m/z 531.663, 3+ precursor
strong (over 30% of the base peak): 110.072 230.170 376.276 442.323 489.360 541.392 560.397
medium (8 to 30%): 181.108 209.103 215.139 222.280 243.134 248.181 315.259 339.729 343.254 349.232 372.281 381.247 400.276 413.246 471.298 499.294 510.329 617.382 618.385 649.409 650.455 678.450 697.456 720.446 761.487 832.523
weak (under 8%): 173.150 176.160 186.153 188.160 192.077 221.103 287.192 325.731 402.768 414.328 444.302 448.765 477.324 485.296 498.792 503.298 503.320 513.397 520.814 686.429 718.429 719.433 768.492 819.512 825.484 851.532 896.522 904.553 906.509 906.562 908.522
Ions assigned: 376.276: y1 | 489.360: y2 | 560.397: y3 | 697.456: y4 | 349.232: y4++ | 768.492: y5 | 343.254: b1 | 442.323: b2 | 541.392: b3 | 678.450: b4 | 339.729: b4++ | 825.484: b5 | 413.246: b5++ | 896.522: b6 | 448.765: b6++ | 851.532: y6-CH4SO | 761.487: b5-CH4SO | 832.523: b6-CH4SO | 315.259: a1 | 414.328: a2 | 513.397: a3 | 650.455: a4 | 510.329: parent-CH4SO+++ | 181.108: int AH-CO | 209.103: int AH | 110.072: Imm-H | 230.170: cleaved tag
Likeliest peptide: [TMT6plex]-IVVHM[Oxidation]AHALK[TMT6plex]
Probability correct: 99%
Alternatives: none
Modified residues: a TMT 6/10/11-plex tag on the N-terminus, oxidation on M5 and a TMT 6/10/11-plex tag on K10
Chemical formula: C67[13C]8H127N17[15N]2O16S
Monoisotopic mass: 1591.9638 Da
Intensity explained: 68%
Cleavages seen: 9 of 9
Source protein: Acetyl-CoA acetyltransferase, mitochondrial (Acat1, Q8QZT1)
Protein positions: 391-400
Species: Mus musculus
Observed mass: 1591.967 Da

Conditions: In terms of species, the sample is from Mus musculus. The study examines how protein isoform usage in the mouse heart changes with age and with isoproterenol-induced pathological hypertrophy, compared with the fetal gene program. Adult and aged mice of both sexes received saline or isoproterenol by osmotic pump for 7 or 14 days. Left ventricle proteomes were multiplexed with TMT 10-plex. Proteolysis was carried out with trypsin. MS instrument: Q Exactive | fragmentation: HCD.